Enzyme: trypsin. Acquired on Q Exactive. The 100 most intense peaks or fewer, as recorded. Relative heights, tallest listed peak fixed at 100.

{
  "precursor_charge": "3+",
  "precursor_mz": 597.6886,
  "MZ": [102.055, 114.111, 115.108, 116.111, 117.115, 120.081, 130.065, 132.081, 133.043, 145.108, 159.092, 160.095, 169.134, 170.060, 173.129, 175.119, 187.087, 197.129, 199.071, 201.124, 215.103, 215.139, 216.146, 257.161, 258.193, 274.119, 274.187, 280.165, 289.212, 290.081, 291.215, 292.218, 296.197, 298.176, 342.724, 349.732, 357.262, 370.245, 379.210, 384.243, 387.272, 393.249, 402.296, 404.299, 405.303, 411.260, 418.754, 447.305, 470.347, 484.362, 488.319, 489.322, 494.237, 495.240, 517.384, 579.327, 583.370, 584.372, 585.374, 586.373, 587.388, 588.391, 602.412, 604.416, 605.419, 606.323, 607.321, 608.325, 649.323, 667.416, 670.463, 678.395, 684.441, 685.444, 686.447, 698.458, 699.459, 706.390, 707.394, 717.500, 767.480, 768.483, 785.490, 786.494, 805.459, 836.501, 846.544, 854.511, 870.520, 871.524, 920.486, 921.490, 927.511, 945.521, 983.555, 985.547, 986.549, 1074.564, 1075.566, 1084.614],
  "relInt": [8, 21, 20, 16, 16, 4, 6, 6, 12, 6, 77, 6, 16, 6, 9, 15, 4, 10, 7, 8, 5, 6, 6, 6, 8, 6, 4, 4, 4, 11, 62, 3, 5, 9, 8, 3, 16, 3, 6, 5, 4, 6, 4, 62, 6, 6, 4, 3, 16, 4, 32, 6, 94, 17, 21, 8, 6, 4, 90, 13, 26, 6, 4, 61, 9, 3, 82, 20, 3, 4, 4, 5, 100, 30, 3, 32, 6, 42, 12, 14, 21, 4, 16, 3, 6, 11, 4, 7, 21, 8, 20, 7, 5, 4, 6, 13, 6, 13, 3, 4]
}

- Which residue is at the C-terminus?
  K, lysine.

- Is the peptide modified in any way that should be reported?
  Yes, list an iTRAQ 4-plex tag on the N-terminus, carbamidomethylation on C7 and an iTRAQ 4-plex tag on K13.

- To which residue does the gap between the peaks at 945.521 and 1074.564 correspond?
  The separation is 129.043, consistent with glutamate (E) at residue mass 129.043.

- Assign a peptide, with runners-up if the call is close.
  (+144.10)-LVLDLSC(+57.02)EISLIK(+144.10) (0.99)

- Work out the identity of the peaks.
  102.06  imm(E)
114.11  reporter
115.11  reporter
116.11  reporter
117.12  reporter
133.04  imm(C(cam))
145.11  intact tag
258.19  b1
274.19  y1-NH3
291.22  y1
292.22  y1 iso1
357.26  b2
387.27  y2-NH3
404.30  y2
405.30  y2 iso1
470.35  b3
517.38  y3
585.37  b4
586.37  b4 iso1
587.39  y4-NH3
588.39  y4-NH3 iso1
604.42  y4
605.42  y4 iso1
670.46  a5
698.46  b5
699.46  b5 iso1
717.50  y5
767.48  b6-H2O
768.48  b6-H2O iso1
785.49  b6
786.49  b6 iso1
846.54  y6
927.51  b7-H2O
945.52  b7
1074.56  b8
1075.57  b8 iso1

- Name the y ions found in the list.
  y1, y2, y3, y4, y5 and y6.